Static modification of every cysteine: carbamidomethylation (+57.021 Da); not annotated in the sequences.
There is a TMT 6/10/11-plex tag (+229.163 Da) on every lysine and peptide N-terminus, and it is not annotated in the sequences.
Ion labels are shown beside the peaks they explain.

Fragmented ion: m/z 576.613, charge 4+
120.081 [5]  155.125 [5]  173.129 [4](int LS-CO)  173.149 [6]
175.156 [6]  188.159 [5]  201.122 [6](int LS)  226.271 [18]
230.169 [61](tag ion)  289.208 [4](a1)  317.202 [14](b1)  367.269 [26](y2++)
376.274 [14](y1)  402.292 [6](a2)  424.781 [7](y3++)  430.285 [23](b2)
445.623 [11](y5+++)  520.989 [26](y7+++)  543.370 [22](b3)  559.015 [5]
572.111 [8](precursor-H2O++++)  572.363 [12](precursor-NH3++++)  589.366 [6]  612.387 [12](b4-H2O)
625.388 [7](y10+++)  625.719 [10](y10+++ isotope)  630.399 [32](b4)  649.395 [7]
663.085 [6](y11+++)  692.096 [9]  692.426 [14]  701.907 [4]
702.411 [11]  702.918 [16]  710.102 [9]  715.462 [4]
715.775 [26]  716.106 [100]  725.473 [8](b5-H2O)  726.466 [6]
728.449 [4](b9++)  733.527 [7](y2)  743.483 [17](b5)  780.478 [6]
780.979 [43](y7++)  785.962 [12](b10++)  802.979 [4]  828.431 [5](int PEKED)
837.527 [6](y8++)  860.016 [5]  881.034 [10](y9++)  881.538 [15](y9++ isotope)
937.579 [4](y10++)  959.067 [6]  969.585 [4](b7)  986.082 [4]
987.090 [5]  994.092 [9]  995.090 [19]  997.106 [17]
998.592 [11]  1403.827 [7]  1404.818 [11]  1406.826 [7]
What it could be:
#1 SLLSLPEKEDKK	99%
Elemental formula: C93[13C]16H187N19[15N]4O29
Share of listed intensity explained: 54%
Cleavages seen: 9 of 11
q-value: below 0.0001
From protein: Cell division cycle and apoptosis regulator protein 1 (CCAR1, Q8IX12)
Location: 789-800
Organism: Homo sapiens
Measured neutral mass: 2302.423 Da
Order not fixed by the main ion series: P6-E7, K8-E9

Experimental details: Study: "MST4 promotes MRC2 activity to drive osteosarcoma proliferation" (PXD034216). This sample is of Homo sapiens origin. Digestion enzyme: trypsin. Instrument: Orbitrap Fusion; fragmentation: HCD.